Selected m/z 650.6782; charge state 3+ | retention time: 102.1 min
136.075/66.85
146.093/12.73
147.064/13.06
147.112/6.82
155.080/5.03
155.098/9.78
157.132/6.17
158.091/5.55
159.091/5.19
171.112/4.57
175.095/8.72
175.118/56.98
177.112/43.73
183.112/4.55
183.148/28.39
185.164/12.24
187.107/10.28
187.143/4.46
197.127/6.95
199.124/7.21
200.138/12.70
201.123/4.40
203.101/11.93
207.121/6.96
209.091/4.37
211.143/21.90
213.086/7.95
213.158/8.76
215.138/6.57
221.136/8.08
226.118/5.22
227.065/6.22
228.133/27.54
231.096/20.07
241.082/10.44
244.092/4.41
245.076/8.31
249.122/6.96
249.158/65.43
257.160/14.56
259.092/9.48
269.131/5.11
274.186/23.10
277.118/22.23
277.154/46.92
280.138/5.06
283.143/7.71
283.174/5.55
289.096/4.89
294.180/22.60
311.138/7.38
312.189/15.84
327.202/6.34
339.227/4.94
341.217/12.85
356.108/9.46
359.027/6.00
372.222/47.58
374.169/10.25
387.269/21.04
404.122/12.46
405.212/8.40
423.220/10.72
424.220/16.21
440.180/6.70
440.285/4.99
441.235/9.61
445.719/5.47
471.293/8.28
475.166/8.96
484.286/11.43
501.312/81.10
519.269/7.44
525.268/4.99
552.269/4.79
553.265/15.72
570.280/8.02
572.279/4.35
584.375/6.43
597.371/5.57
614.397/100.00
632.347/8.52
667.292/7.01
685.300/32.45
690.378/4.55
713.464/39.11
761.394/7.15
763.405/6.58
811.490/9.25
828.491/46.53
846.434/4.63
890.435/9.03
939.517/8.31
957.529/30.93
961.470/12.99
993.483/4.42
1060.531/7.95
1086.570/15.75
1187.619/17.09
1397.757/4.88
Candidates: {"LYFEPLTEEDVLNIVR": "firm"}
Mods: none
Molecular formula: C90H140N20O28
Theoretical neutral mass: 1949.0146 Da
Bonds covered: 13 of 15
Protein: Carbamoyl phosphate synthase large chain (carB, A0A0K2GFT3)
Location: 626-641
Taxon: Nitrospira moscoviensis
Observed mass: 1949.013 Da
Stretches of unproven order: L1-Y2, P5-L6
Assignments: 614.40 = y5; 501.31 = y4; 136.08 = imm. Y; 249.16 = a2; 175.12 = y1; 277.15 = b2; 828.49 = y7; 713.46 = y6; 685.30 = internal PLTEED; 957.53 = y8; 183.15 = internal PL-CO; 228.13 = internal LN; 274.19 = y2; 294.18 = internal PLT-H2O; 277.12 = internal FE; 211.14 = internal PL; 387.27 = y3; 231.10 = internal TE; 1187.62 = y10; 424.22 = b3; 312.19 = internal PLT; 1086.57 = y9; 553.27 = b4; 257.16 = y2-NH3; 341.22 = internal LNI; 200.14 = internal LN-CO; 185.16 = internal VL-CO; 203.10 = internal TE-CO; 484.29 = y4-NH3; 241.08 = internal EE-H2O; 374.17 = internal FEP; 441.24 = internal EPLT; 259.09 = internal EE; 475.17 = internal TEED; 213.16 = internal VL; 939.52 = y8-H2O; 245.08 = internal ED; 213.09 = internal TE-H2O; 283.14 = internal YF-CO; 311.14 = internal YF; 249.12 = internal FE-CO; 197.13 = internal LT-H2O; 440.18 = internal YFE; 763.41 = b6; 215.14 = internal LT; 327.20 = internal VLN; 227.07 = internal ED-H2O; 597.37 = y5-NH3; 158.09 = y1-NH3; 440.29 = internal VLNI; 525.27 = a4; 1397.76 = y12; 846.43 = b7-H2O; 690.38 = y12-H2O 2+; 187.14 = internal LT-CO; 993.48 = b8

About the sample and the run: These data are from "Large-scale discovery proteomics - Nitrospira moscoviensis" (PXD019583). This sample is of Nitrospira moscoviensis origin. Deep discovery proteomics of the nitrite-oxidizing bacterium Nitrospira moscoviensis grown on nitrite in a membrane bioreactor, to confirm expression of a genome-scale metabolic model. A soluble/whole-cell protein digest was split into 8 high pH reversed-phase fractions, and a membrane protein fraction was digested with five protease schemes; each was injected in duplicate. Experimental condition: run type: fraction series; strain: M-1; genome: NZ_CP011801.1; material: cells; medium: NOB mineral salts medium with nitrite; setting: membrane bioreactor, steady state; extract: soluble protein fraction, high pH reversed-phase fractionated; fraction: high pH fraction 6. The enzyme used for digestion was trypsin. MS used: Q Exactive.